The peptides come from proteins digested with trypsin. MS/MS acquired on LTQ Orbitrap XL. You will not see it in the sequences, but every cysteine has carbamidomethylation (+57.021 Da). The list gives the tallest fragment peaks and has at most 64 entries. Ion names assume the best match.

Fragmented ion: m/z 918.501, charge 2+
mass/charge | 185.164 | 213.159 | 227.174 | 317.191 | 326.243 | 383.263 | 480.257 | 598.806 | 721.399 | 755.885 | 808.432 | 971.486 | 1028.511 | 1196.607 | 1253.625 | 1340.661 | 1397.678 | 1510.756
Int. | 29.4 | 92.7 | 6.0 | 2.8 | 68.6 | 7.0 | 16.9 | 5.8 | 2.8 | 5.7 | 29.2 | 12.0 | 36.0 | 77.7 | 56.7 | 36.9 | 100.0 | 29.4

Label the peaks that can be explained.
{"y3 +AAR": 317.191, "y4 +Y": 480.257, "y7 +AAV": 721.399, "y8 +S": 808.432, "y9 +Y": 971.486, "y10 +G": 1028.511, "y12 +PA": 1196.607, "y12^2": 598.806, "y13 +G": 1253.625, "y14 +S": 1340.661, "y15 +G": 1397.678, "y16 +L": 1510.756, "y16^2": 755.885, "b2 +VI": 213.159, "b3 +I": 326.243, "a2": 185.164, "int. II": 227.174}

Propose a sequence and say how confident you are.
VIILGSGPAGYSAAVYAAR
Match confidence: 0.99

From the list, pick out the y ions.
y3, y4, y7, y8, y9, y10, y12, y13, y14, y15 and y16.

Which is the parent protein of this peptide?
Thioredoxin reductase (trxB, Q88PR2), residues 9 to 27.

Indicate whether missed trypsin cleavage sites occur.
No.